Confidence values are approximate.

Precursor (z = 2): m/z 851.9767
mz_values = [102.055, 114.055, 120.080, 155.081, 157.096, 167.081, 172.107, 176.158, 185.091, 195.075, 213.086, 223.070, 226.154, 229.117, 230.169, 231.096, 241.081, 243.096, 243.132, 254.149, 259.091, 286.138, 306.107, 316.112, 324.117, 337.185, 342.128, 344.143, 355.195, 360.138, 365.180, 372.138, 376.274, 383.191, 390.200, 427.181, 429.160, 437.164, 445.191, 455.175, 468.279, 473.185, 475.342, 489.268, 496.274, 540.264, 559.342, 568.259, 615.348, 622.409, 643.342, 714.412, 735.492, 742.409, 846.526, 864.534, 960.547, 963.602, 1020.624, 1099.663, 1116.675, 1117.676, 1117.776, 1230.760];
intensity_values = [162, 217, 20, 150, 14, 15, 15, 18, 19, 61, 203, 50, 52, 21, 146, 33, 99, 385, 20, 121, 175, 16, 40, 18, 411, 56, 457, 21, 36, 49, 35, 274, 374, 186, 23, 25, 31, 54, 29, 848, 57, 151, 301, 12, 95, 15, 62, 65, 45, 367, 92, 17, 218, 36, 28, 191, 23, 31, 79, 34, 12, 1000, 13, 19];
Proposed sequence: [+42.0106]-AEETIPGVELFVK[+229.1629], 99%
Mods: acetylation on the N-terminus and a TMT 6/10/11-plex tag on K13; Molecular formula: C76[13C]4H128N15[15N]O24; Calculated monoisotopic mass: 1701.9392 Da; Error: -0.2 ppm; Cleavages seen: 12 of 12; Source protein: CLIC N-terminal domain-containing protein (NEMVEDRAFT_v1g242968, A7S5C0); Location: 2-14; Neutral mass: 1701.939 Da; Residues the ladder does not order: none
What each peak is: y8 = 1117.676, b4-H2O = 455.175, int EET-H2O = 342.128, b2 = 243.096, y1 = 376.274, y3 = 622.409, y2 = 475.342, b3 = 372.138, y4 = 735.492, b1 = 114.055, int ET-H2O = 213.086, y5 = 864.534, int PGVE = 383.191, int EE = 259.091, Imm-E = 102.055, b4 = 473.185, int PG = 155.081, tag ion = 230.169, int PGV = 254.149, int EE-H2O = 241.081, int PGVEL = 496.274, int PGVELF = 643.342, y7 = 1020.624, b5-H2O = 568.259, y8²⁺ = 559.342, int EET = 360.138, y8-H2O = 1099.663, int ET = 231.096, y6 = 963.602, a4 = 445.191, y5-H2O = 846.526, int ELF = 390.200, int VE = 229.117, a3 = 344.143, Imm-F = 120.080, int EL = 243.132, y9 = 1230.760, int GVE = 286.138, int GV = 157.096, int VELF = 489.268

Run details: Species of origin: Nematostella vectensis. The proteins had been digested by trypsin. The peptides were measured on Q Exactive.